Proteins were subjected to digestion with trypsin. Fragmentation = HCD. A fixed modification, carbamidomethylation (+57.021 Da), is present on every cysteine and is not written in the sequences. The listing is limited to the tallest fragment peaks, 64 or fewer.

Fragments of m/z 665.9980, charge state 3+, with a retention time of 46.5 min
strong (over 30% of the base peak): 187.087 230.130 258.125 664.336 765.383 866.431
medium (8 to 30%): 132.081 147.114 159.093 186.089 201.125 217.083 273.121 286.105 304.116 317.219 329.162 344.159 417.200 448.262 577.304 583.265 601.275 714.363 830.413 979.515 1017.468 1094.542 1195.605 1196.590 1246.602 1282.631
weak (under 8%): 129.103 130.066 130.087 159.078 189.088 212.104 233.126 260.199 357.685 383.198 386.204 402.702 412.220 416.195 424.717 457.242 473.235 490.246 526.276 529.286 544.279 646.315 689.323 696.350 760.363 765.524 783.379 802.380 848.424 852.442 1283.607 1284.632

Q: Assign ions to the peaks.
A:
129.103 → y1-H2O
130.087 → y1-NH3
147.114 → y1
159.078 → int(AS)
159.093 → immonium W
186.089 → int(GQ)
189.088 → int(ST)
201.125 → int(LS)
217.083 → int(TD)
230.130 → a2
258.125 → b2
260.199 → y2
273.121 → int(SGQ)
286.105 → int(STD-H2O)
304.116 → int(STD)
317.219 → y3
329.162 → b3
344.159 → int(ASGQ)
383.198 → y7++
386.204 → int(SGQL)
416.195 → b4
417.200 → int(LSTD)
424.717 → y8-H2O++
448.262 → y4
577.304 → y5
583.265 → b6-H2O
601.275 → b6
664.336 → y6
696.350 → b7-H2O
714.363 → b7
765.383 → y7
783.379 → b8-H2O
848.424 → y8-H2O
866.431 → y8
979.515 → y9
1017.468 → b10
1094.542 → y10
1195.605 → y11
1282.631 → y12

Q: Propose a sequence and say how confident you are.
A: AWASGQLSTDITTSEMGLK
ID confidence: 99%
Lower-ranked matches: none close

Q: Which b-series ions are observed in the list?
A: b2, b3, b4, b6, b7 and b10.

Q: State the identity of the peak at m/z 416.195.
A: m/z 416.195, ion b4, the first 4 residues (AWAS), charge 1+.

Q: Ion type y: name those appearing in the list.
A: y1, y2, y3, y4, y5, y6, y7, y8, y9, y10, y11 and y12.